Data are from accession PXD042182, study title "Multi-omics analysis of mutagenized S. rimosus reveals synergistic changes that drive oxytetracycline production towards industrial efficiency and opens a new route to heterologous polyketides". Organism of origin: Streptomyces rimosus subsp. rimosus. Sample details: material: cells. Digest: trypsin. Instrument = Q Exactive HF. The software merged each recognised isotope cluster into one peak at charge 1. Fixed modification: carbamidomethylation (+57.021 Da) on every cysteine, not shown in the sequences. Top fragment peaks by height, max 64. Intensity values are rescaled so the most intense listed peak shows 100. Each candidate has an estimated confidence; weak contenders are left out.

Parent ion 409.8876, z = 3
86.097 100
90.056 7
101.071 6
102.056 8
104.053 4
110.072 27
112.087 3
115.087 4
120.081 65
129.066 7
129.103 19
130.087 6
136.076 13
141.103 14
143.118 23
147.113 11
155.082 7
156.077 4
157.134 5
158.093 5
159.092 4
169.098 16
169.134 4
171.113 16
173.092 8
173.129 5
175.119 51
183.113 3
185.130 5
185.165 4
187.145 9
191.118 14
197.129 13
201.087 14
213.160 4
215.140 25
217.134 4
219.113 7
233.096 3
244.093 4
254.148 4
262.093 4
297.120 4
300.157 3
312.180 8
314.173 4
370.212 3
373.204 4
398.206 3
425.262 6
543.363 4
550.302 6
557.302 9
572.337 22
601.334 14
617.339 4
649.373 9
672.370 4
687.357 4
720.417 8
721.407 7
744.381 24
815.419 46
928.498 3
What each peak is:
175.12 y1
312.18 y2
425.26 y3
572.34 y4
687.36 y5
744.38 y6
815.42 y7
928.50 y8
171.11 b2
300.16 b3
158.09 y1-NH3
143.12 a2
101.07 int. AG-CO
129.07 int. AG
157.13 int. IA-CO
173.09 int. AE-CO
185.13 int. IA
201.09 int. AE
244.09 int. AGD
314.17 int. AEI
86.10 Imm-L/I
102.06 Imm-E
110.07 Imm-H
112.09 Imm-R-NH3
120.08 Imm-F
Interpretation: VAEIAGDFLHR (confidence 99%)
Molecular formula: C55H86N16O16; Precursor mass error: +0.2 ppm; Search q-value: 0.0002; Protein match: Phosphoserine phosphatase RsbU (rsbU1, A0ABY3YRT9); Position in protein: 132-142; Stretches of unproven order: V1-A2